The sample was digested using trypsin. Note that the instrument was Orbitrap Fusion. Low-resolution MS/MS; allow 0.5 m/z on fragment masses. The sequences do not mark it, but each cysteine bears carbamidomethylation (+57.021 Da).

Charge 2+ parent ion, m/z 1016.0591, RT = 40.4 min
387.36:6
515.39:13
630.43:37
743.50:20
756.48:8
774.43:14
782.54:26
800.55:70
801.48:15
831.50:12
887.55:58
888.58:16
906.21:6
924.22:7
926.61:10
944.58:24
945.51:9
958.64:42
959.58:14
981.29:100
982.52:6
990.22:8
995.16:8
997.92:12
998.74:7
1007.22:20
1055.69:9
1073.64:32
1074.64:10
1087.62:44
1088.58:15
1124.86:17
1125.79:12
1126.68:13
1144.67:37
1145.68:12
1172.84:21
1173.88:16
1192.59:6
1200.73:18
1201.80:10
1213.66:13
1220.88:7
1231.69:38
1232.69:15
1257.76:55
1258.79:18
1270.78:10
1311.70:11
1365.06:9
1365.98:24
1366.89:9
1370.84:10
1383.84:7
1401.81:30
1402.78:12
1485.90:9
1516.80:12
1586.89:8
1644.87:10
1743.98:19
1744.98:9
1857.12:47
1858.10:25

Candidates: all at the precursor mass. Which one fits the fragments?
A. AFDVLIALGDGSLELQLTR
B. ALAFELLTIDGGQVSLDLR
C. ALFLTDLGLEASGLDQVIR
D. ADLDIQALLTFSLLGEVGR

ALFLTDLGLEASGLDQVIR, candidate C.

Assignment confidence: confident, 99%
Fragment assignments: 387.36 = y3+, 515.39 = y4+, 630.43 = y5+, 743.50 = y6+, 800.55 = y7+, 887.55 = y8+, 958.64 = y9+, 1087.62 = y10+, 1200.73 = y11+, 1257.76 = y12+, 1370.84 = y13+, 1485.90 = y14+, 1586.89 = y15+, 924.22 = y17++, 774.43 = b7+, 831.50 = b8+, 944.58 = b9+, 1073.64 = b10+, 1144.67 = b11+, 1231.69 = b12+, 1401.81 = b14+, 1516.80 = b15+, 1644.87 = b16+, 1743.98 = b17+, 1857.12 = b18+, 782.54 = y7-H2O+, 756.48 = b7-H2O+, 926.61 = b9-H2O+, 1055.69 = b10-H2O+, 1126.68 = b11-H2O+, 1213.66 = b12-H2O+, 1270.78 = b13-H2O+, 1383.84 = b14-H2O+, 1007.22 = prec-H2O++, 801.48 = y7+ isotope, 888.58 = y8+ isotope, 945.51 = b9+ isotope, 959.58 = y9+ isotope, 1074.64 = b10+ isotope, 1088.58 = y10+ isotope, 1145.68 = b11+ isotope, 1201.80 = y11+ isotope, 1232.69 = b12+ isotope, 1258.79 = y12+ isotope, 1402.78 = b14+ isotope, 1744.98 = b17+ isotope, 1858.10 = b18+ isotope